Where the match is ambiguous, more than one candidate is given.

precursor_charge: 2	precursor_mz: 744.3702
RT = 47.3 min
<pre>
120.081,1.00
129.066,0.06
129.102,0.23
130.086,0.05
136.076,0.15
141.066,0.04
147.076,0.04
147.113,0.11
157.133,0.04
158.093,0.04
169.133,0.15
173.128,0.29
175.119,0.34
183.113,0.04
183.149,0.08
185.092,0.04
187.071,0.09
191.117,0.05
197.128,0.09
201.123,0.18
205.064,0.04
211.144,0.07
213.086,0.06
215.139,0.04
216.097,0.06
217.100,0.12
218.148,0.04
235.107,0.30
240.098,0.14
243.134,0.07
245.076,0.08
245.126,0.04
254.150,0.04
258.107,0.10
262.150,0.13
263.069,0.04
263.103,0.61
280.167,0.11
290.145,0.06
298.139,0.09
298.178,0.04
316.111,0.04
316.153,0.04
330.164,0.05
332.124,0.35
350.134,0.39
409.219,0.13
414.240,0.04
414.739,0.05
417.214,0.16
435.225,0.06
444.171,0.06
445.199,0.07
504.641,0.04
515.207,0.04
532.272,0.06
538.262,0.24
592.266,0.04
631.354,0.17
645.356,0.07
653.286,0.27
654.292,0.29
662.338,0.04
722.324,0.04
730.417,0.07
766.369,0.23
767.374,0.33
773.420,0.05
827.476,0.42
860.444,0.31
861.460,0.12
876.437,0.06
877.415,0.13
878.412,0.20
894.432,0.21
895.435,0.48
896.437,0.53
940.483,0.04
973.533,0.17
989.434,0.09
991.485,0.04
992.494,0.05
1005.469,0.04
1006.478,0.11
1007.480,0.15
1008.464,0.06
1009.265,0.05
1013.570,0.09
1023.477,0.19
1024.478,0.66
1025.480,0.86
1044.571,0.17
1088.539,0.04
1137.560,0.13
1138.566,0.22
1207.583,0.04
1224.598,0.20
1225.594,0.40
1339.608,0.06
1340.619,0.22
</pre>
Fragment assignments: 175.119 -> y1 +R | 290.145 -> y2 +D | 532.272 -> y4 +LE | 645.356 -> y5 +L | 773.420 -> y6 +Q | 860.444 -> y7 +S | 973.533 -> y8 +L | 1044.571 -> y9 +A | 187.071 -> b2 +AD | 316.111 -> b3 +E | 444.171 -> b4 +Q | 515.207 -> b5 +A | 158.093 -> y1-NH3
Ranking:
- ADEQALSQLLEDR, probability 0.90
PTMs: none | Elemental formula: C61H102N18O25 | Mass error: -0.3 ppm | Matched intensity: 10% | Cleavages seen: 10 of 12 | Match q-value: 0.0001 | Observed mass: 1486.726 Da | Stretches of unproven order: A1-D2, L10-E11
Further peaks fit a co-eluting peptide: FDSLEQLDEFSR/2 at m/z 743.35, with 262.150 -> y2 | 263.103 -> b2 | 350.134 -> b3 | 409.219 -> y3 | 538.262 -> y4 | 653.286 -> y5 | 766.369 -> y6 | 894.432 -> y7 | 1023.477 -> y8

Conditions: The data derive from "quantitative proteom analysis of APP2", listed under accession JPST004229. The biological material was derived from Arabidopsis thaliana. Protease for the digest: trypsin. Instrument used: Orbitrap Exploris 480. Fragmentation used: HCD.